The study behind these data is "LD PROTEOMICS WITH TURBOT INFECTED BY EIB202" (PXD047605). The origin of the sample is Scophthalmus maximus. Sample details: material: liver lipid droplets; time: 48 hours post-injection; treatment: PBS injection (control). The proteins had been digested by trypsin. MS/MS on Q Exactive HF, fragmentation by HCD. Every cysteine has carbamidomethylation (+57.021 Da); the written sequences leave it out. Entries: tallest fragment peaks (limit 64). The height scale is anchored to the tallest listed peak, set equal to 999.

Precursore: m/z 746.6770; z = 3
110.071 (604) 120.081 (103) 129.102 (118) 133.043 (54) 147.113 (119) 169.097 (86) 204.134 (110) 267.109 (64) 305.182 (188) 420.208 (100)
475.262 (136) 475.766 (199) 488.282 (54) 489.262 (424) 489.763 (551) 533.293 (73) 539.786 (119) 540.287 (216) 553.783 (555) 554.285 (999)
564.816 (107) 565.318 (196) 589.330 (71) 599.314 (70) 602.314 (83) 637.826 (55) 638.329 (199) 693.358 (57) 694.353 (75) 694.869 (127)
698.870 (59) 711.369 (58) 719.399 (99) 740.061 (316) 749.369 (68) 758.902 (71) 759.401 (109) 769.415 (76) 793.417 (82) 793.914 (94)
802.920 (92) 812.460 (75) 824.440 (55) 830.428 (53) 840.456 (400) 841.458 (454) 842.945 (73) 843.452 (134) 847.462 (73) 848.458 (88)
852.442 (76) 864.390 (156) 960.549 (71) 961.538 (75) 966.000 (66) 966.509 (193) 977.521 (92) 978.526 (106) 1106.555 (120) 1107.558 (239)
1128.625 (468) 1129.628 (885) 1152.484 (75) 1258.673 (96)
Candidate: VGTPENIFVECQDCTGGNIK - probable
Formula: C93H148N26O34S2; Monoisotopic mass: 2237.0093 Da; Error: -0.0 ppm; Explained intensity: 9%; Backbone bonds with an ion: 7 of 19
Matched peaks: imm(F) (120.081), a2 (129.102), imm(C(cam)) (133.043), y1 (147.113), y5 (488.282), y6 (589.330), b7-H2O (693.358), b7-NH3 (694.353), b7 (711.369), y7 (749.369), y8 (864.390), y10 (1152.484)
Another precursor seems to contribute: RLEAELGAHEPAIQSVLDTGK, charge 3, m/z 745.40; its peaks: y2 (204.134), y3 (305.182), y4 (420.208), y5 (533.293), b5 (599.314), y7 (719.399), b8 (840.456), b9 (977.521), b10 (1106.555), y11 (1128.625)